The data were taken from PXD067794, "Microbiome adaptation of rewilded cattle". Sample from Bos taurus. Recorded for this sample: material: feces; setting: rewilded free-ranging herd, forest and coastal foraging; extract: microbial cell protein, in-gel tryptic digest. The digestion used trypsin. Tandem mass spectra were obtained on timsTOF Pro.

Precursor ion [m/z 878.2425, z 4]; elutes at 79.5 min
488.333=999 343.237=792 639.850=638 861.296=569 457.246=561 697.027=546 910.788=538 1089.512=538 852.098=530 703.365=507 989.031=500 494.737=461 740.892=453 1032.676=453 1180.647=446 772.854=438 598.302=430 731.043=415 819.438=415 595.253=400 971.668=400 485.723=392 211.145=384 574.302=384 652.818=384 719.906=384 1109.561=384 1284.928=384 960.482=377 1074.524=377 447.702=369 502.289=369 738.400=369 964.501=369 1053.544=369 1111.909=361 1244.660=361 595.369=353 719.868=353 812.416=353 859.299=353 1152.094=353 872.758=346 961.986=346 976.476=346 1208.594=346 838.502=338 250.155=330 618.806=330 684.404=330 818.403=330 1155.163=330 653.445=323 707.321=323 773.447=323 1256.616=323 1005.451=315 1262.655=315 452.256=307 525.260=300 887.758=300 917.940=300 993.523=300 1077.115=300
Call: YIAPTILTDVDPGTKVM[Oxidation]QEEIFGPILPIVPVK, about even, 60%; alternatively another sequence or form, about even, 40%
Observed mass: 3508.941 Da
Identified fragments: 343.237 = y3, 488.333 = y9²⁺, 1032.676 = y10, 1109.561 = b20²⁺